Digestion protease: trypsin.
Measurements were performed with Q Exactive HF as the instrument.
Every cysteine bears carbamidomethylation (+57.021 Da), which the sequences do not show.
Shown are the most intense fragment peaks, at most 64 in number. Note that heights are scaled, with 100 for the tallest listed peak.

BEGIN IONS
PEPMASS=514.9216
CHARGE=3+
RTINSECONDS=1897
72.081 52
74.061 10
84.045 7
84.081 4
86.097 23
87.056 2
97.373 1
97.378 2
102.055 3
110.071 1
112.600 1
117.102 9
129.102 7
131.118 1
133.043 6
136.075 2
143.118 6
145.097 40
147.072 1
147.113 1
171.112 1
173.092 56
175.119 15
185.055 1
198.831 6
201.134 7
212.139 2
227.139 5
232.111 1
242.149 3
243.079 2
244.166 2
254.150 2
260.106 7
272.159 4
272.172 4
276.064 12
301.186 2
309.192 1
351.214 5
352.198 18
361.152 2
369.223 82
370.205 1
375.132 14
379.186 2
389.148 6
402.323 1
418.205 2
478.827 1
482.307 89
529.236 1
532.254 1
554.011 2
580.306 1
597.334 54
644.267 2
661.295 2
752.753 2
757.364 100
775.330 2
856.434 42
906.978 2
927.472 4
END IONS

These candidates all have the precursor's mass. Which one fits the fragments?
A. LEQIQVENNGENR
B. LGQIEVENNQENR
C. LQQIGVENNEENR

The answer is C.

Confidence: very strong, 98%
Peak assignments:
  72.081 V immonium
  84.045 E-H2O immonium
  86.097 L/I immonium
  87.056 N immonium
  102.055 E immonium
  175.119 y1
  242.149 b2
  352.198 b3-H2O
  370.205 b3
  418.205 y3
  529.236 y4-H2O
  644.267 y5-NH3
  661.295 y5
  775.330 y6
Likely co-fragmented peptide: TAVCDIPPR, 2+, precursor 514.76. Ions: b2 173.092, b3 272.159, y2 272.172, y3 369.223, y4 482.307, y5 597.334, y6 757.364, y7 856.434, y8 927.472